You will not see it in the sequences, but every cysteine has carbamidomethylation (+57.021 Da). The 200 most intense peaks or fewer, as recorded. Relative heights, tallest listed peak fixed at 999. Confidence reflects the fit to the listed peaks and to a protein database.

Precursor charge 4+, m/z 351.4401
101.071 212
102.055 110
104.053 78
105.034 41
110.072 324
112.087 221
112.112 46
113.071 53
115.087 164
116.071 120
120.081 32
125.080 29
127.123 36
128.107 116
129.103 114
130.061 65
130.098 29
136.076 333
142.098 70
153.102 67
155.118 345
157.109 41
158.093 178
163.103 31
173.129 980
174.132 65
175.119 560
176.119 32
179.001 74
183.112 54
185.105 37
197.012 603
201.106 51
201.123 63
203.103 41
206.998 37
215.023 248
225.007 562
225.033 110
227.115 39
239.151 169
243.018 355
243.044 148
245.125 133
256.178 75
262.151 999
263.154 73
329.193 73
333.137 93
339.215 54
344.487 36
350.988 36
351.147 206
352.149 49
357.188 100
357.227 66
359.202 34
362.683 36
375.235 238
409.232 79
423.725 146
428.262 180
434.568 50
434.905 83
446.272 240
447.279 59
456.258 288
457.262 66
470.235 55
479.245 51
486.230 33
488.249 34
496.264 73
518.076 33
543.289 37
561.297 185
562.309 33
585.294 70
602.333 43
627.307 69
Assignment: TVRAEERDALSR
Probability: 99%
Alternative assignments: none found
Precursor mass error: -0.8 ppm | Share of listed intensity explained: 48% | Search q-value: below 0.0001 | Protein match: Mitochondrial RNA binding complex 1 subunit (LtaPh_3327400, A0A640KWS6) | Measured neutral mass: 1401.731 Da | Stretches of unproven order: none
Fragment ions:
immonium E: 102.055
immonium R-NH3: 112.087
y(1)-H2O: 157.109
y(1)-NH3: 158.093
a(2): 173.129
a(2) isotope: 174.132
y(1): 175.119
b(2)-H2O: 183.112
b(2): 201.123
y(2)-NH3: 245.125
internal-VR: 256.178
y(2): 262.151
y(2) isotope: 263.154
b(3)-H2O: 339.215
internal-RAE: 357.188
b(3): 357.227
y(6)²⁺: 359.202
y(3): 375.235
y(7)²⁺: 423.725
b(4): 428.262
y(11)³⁺: 434.568
y(4): 446.272
y(4) isotope: 447.279
internal-VRAE: 456.258
internal-VRAE isotope: 457.262
b(8)-H2O²⁺: 470.235
b(8)²⁺: 479.245
internal-RAEE: 486.230
y(8)²⁺: 488.249
y(5)-H2O: 543.289
y(5): 561.297

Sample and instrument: The study covers Leishmania tarentolae and Trypanosoma cruzi cruzi. The sample was digested using trypsin. Instrument of acquisition: Q Exactive.